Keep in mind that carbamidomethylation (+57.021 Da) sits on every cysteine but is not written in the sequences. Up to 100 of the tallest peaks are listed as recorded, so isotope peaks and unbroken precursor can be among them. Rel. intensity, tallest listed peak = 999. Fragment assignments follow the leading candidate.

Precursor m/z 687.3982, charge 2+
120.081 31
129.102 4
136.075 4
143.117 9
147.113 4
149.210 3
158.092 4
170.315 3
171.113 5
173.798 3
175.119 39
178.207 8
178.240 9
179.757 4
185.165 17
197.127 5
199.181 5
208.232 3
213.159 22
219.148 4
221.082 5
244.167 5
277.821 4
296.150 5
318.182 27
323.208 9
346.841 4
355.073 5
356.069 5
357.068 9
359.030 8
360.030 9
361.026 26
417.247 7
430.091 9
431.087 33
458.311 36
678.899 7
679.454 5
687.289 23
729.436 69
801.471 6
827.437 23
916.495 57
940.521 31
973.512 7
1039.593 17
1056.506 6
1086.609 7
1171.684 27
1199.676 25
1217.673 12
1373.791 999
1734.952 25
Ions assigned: 175.12: y1 | 458.31: y4 | 729.44: y6 | 171.11: b2 | 318.18: b3 | 417.25: b4 | 801.47: b7 | 916.50: b8 | 973.51: b9 | 1199.68: b11 | 158.09: y1-17 | 827.44: y7-17 | 940.52: y8-17 | 1039.59: y9-17 | 143.12: a2 | 1171.68: a11 | 1373.79: precursor | 120.08: immonium F
Interpretation: GLFVIDRN[Deamidated]GILR (90%)
PTMs: deamidation on N8
Calculated mass: 1372.7827 Da
Error: -0.6 ppm
Cleavages seen: 8 of 11
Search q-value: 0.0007
Measured neutral mass: 1372.782 Da

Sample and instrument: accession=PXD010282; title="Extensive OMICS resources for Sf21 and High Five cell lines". The study's record names Spodoptera frugiperda and Trichoplusia ni. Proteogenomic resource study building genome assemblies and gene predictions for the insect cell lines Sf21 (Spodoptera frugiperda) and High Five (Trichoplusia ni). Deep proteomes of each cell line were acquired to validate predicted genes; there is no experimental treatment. Recorded for this sample: strain: High Five; material: cells; extract: tryptic peptides, high pH reversed-phase prefractionated; method: MaxQuant Andromeda peak list, HCD FTMS. The digesting enzyme was trypsin. The software merged each recognised isotope cluster into one peak at charge 1.